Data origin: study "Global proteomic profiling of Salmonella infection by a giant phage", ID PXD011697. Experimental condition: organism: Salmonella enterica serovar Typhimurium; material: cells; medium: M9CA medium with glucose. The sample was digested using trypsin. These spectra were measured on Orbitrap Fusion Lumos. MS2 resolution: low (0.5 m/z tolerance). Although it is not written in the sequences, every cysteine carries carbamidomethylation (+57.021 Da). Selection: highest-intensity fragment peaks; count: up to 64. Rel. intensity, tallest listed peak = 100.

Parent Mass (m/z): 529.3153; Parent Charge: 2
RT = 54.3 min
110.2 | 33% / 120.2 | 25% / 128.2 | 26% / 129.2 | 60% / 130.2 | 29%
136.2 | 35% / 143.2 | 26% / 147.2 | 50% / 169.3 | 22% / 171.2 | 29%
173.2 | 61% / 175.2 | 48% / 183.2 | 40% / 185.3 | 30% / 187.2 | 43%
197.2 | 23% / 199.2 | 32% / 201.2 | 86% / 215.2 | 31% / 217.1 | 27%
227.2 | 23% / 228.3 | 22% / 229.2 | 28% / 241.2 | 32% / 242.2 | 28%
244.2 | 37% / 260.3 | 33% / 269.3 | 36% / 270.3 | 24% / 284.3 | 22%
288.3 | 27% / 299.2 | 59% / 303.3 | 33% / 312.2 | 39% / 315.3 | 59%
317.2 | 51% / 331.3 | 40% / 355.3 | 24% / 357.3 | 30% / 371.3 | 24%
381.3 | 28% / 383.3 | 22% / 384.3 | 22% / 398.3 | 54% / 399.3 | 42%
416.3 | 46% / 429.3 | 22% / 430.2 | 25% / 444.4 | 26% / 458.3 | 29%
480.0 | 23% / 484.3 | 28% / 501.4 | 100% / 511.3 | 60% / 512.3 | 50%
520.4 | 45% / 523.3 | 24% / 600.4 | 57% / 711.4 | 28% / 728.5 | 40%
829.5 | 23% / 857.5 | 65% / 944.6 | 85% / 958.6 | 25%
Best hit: LSEQVGLALK (99%)
Mass error: -1.8 ppm; Matched intensity: 39%; Bonds covered: 9 of 9; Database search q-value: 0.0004; Order not shown by the fragments: none
Ions assigned:
mz,ion
501.4,y5
201.2,b2
944.6,y9
857.5,y8
173.2,a2
129.2,y1-H2O
600.4,y6
147.2,y1
520.4,precursor-H2O^2
728.5,y7
331.3,y3
183.2,b2-H2O
312.2,b3-H2O
260.3,y2
458.3,b4
711.4,y7-NH3
444.4,y4
430.2,a4
429.3,y8^2